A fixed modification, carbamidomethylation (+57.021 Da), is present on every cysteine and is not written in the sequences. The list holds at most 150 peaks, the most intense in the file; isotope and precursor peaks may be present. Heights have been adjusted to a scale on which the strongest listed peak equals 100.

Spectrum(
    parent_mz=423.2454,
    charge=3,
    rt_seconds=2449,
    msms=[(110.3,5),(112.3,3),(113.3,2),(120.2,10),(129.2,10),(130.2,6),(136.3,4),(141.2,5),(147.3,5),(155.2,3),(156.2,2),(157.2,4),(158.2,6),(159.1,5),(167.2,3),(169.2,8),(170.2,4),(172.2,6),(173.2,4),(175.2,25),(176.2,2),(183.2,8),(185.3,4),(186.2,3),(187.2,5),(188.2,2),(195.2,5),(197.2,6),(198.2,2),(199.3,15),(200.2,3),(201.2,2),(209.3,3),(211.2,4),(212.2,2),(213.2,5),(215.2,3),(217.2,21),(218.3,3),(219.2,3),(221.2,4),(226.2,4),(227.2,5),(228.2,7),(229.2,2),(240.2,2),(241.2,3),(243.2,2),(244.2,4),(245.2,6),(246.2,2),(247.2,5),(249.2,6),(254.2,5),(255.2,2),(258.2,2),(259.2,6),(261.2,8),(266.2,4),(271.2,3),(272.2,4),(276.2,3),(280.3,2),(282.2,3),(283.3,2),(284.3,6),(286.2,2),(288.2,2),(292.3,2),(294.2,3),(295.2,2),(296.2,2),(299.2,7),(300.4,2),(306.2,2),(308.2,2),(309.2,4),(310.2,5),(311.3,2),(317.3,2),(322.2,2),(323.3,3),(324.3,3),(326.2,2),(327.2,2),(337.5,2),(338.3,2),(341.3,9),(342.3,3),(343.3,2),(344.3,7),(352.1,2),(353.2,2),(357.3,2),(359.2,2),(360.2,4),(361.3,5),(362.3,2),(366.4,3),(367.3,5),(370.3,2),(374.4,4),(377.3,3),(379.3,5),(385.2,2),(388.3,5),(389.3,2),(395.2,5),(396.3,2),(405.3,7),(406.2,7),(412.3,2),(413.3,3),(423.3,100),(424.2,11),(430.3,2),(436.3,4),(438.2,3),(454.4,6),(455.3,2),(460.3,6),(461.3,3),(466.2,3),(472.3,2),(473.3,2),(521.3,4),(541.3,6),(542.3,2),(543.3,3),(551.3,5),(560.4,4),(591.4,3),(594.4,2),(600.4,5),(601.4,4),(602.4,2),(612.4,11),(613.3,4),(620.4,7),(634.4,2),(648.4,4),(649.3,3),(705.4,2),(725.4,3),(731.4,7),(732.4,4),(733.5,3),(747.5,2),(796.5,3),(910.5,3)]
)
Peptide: MLLNALASLGHK (confidence 0.99)
Elemental formula: C56H98N16O15S
Calculated mass: 1266.7118 Da
Error: +2.0 ppm
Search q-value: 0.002
Taxon: Escherichia coli
Neutral mass: 1266.714 Da
Residues whose order the peaks leave open: M1-L2
Labelled peaks:
110.3,imm(H)
129.2,y1-H2O
147.3,y1
217.2,a2
245.2,b2
284.3,y2
341.3,y3
454.4,y4
455.3,y4 isotope
472.3,b4
541.3,y5
542.3,y5 isotope
543.3,b5
612.4,y6
613.3,y6 isotope
725.4,y7
796.5,y8
910.5,y9

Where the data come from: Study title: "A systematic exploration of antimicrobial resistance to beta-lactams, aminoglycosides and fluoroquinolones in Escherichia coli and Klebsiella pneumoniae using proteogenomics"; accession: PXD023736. Sample: Escherichia coli. Clinical Escherichia coli and Klebsiella pneumoniae isolates were profiled by whole genome sequencing, broth microdilution susceptibility testing and shotgun proteomics to see which antimicrobial resistance proteins can be detected by LC-MS/MS and explain resistance to beta-lactams, aminoglycosides and fluoroquinolones. Protein abundances, including porins, were compared between resistant and susceptible isolates. The sample: material: cell pellet; medium: Mueller-Hinton II broth; time: overnight culture. Digestion: trypsin. Tandem mass spectra were obtained on Orbitrap Fusion Lumos by means of HCD fragmentation. Fragment m/z values are accurate only to about 0.5.